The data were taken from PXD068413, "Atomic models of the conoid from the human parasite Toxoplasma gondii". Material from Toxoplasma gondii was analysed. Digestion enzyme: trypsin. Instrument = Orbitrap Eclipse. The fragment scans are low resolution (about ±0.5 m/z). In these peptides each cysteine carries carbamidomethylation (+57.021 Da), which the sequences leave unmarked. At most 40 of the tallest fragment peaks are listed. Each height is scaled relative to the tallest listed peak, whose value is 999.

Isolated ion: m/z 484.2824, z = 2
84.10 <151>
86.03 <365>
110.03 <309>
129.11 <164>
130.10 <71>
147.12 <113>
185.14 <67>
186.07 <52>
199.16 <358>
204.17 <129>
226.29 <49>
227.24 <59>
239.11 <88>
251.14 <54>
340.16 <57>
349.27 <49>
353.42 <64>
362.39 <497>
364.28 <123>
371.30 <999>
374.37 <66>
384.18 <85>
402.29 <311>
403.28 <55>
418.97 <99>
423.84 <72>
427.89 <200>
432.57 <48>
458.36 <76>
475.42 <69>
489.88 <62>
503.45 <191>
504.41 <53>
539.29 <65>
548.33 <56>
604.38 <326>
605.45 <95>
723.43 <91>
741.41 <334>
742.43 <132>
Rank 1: IIHTTPTGK
Reliability: confident
Mods: none
Elemental formula: C43H74N12O13
Precursor mass error: +0.4 ppm
Explained intensity: 77%
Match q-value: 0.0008
Fragment matches: 110.03 H immonium, 129.11 y1-H2O+, 147.12 y1+, 199.16 a2+, 204.17 y2+, 227.24 b2+, 362.39 y7-H2O++, 364.28 b3+, 371.30 y7++, 384.18 y4-H2O+, 402.29 y4+, 403.28 y4+ iso1, 418.97 y8-H2O++, 427.89 y8++, 475.42 precursor-H2O++, 503.45 y5+, 504.41 y5+ iso1, 548.33 b5-H2O+, 604.38 y6+, 605.45 y6+ iso1, 723.43 y7-H2O+, 741.41 y7+, 742.43 y7+ iso1